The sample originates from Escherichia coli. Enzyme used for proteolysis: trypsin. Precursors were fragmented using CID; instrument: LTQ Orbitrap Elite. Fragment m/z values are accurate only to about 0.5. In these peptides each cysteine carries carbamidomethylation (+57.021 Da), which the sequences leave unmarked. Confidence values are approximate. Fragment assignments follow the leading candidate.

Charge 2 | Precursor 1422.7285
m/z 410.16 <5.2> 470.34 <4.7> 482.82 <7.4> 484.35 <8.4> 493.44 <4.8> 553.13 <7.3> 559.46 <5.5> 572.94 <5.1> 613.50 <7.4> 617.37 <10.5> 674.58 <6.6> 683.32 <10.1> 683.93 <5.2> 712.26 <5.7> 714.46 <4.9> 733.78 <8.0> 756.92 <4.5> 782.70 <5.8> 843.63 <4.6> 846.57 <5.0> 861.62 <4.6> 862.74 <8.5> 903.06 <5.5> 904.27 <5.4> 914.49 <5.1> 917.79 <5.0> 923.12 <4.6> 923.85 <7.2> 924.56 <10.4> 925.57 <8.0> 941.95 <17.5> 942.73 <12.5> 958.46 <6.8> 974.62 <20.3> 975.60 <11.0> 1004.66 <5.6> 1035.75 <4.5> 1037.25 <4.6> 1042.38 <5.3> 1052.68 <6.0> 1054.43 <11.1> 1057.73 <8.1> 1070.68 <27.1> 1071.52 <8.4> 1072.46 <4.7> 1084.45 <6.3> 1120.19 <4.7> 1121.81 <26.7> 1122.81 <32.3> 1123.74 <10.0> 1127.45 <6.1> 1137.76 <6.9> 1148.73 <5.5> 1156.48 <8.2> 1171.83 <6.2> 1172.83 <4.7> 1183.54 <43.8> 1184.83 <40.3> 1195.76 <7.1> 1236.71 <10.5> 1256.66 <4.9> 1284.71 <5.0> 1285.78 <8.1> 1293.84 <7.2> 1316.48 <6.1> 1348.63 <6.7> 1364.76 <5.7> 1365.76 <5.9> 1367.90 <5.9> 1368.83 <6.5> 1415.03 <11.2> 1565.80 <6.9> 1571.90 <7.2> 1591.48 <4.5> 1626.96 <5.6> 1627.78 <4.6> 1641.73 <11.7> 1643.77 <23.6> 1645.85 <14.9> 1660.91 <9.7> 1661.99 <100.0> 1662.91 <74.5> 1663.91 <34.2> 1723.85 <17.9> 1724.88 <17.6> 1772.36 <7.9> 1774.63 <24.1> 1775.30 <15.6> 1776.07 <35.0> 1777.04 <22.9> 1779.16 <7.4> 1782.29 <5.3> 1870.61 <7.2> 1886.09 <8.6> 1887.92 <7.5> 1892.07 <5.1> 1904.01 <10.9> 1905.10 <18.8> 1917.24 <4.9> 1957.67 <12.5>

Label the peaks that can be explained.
{"846.57": "y7", "917.79": "y8", "974.62": "y9", "1121.81": "y10", "1236.71": "y11", "1364.76": "y12", "1661.99": "y15", "1775.30": "y16", "1904.01": "y17", "1137.76": "y20 2+", "470.34": "b4", "1070.68": "b9", "1183.54": "b10", "1367.90": "b12", "1723.85": "b15", "862.74": "b15 2+", "1886.09": "y17-H2O", "924.56": "b8-NH3", "1052.68": "b9-H2O", "683.32": "b6-NH3 or y12 2+", "975.60": "y9 isotope", "1071.52": "b9 isotope", "1365.76": "y12 isotope", "1662.91": "y15 isotope", "1724.88": "b15 isotope"}

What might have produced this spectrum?
(-17.03)-QPNFTEKLELPSLQDFGALLEEQSK
Confidence: firm, 99%
Next best: none close

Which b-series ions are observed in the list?
b4, b9, b10, b12 and b15.

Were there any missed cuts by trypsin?
1; cleavage was missed after K7.

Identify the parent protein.
Pyruvate dehydrogenase E1 component (aceE, P0AFG9), residues 467 to 491.